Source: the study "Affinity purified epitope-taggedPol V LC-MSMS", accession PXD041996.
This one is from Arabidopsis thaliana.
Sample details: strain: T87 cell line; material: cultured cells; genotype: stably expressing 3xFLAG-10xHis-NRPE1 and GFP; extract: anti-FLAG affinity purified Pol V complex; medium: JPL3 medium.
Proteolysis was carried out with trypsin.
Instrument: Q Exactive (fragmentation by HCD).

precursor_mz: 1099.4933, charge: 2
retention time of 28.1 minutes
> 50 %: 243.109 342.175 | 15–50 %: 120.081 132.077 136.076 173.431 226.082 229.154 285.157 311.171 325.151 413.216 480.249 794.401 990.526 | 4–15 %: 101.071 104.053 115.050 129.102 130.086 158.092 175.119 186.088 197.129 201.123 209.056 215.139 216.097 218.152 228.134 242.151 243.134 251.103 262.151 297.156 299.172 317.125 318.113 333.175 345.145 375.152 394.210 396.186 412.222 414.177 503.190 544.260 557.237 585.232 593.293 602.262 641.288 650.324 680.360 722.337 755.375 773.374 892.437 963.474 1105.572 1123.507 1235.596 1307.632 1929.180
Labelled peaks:
285.157 b3
593.293 y5
262.151 y2
186.088 b2
158.092 a2
892.437 y8
175.119 y1
585.232 b6-17
602.262 b6
722.337 y6
963.474 y9
1123.507 y10
104.053 immonium M
Call: NAVDMALADSSC[Carbamidomethyl]AGLETTESR, probable, 90%
Modifications: carbamidomethylation on C12 | Elemental formula: C86H144N26O37S2 | Monoisotopic mass: 2196.9627 Da | Error: +4.2 ppm | Explained intensity: 14% | Cleavages seen: 10 of 20 | Order not fixed by the main ion series: N1-A2, D4-A6, L7-S11, G14-L15, T17-E19